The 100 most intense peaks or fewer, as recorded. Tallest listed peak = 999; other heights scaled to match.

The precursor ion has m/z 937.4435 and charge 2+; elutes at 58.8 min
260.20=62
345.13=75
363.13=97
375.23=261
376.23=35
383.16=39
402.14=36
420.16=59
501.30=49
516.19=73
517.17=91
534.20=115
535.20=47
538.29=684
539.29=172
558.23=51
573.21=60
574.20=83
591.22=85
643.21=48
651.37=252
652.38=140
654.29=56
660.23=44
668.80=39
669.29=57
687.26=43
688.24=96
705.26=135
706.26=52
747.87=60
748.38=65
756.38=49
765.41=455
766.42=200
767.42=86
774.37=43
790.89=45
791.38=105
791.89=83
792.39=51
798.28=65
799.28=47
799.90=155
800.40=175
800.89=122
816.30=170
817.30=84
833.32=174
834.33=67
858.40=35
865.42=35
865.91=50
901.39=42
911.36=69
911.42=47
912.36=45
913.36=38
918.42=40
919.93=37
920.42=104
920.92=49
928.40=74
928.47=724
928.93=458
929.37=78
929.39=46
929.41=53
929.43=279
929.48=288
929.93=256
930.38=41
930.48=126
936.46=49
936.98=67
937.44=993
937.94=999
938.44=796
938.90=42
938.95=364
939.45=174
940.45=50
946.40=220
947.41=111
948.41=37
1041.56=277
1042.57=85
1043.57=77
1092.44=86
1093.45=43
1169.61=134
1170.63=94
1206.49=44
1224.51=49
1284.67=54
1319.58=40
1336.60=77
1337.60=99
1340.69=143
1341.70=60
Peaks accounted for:
937.94,parent^2 isotope
937.44,parent^2
938.44,parent^2 2nd isotope
928.47,y7
538.29,y4
928.93,parent-NH3^2
765.41,y6
938.95,parent^2 3rd isotope
1041.56,y8
375.23,y3
651.37,y5
946.40,b10
766.42,y6 isotope
800.40,y14^2 isotope
833.32,b9
539.29,y4 isotope
816.30,b9-NH3
799.90,y14^2
1340.69,y11
652.38,y5 isotope
705.26,b8
1169.61,y9
800.89,y14^2 2nd isotope
534.20,b6
947.41,b10 isotope
791.38,y14-NH3^2
1337.60,b13 isotope
363.13,b4
688.24,b8-NH3
517.17,b6-NH3
767.42,y6 2nd isotope
1092.44,b11-NH3
591.22,b7
1042.57,y8 isotope
817.30,b9-NH3 isotope
574.20,b7-NH3
791.89,y14-NH3^2 isotope
929.37,b10-NH3
1336.60,b13
1043.57,y8 2nd isotope
345.13,b4-H2O
928.40,b10-H2O
516.19,b6-H2O
834.33,b9 isotope
748.38,y6-NH3
260.20,y2
1341.70,y11 isotope
573.21,b7-H2O
747.87,y13-NH3^2
420.16,b5
706.26,b8 isotope
792.39,y14-NH3^2 2nd isotope
756.38,y13^2
535.20,b6 isotope
790.89,y14-H2O^2
1206.49,b12-NH3
687.26,b8-H2O
1093.45,b11-NH3 isotope
1319.58,b13-NH3
918.42,a10
948.41,b10 2nd isotope
402.14,b5-H2O
865.42,y15^2
376.23,y3 isotope
Peptide call: SGMSGNGNQIYNLYN[Deamidated]LK
Match probability: 99%
Molecular formula: C80H124N22O28S | Monoisotopic mass: 1872.8676 Da | Precursor error: +2.6 ppm | Explained intensity: 80% | Bond coverage: 14 of 16 | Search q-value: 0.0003 | Precursor neutral mass: 1872.872 Da | Order not shown by the fragments: S1-G2, L16-K17

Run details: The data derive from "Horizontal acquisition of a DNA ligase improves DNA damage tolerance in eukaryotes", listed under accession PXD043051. Derived from Adineta vaga. Digestion of the proteins employed trypsin. For these measurements the instrument was timsTOF Pro.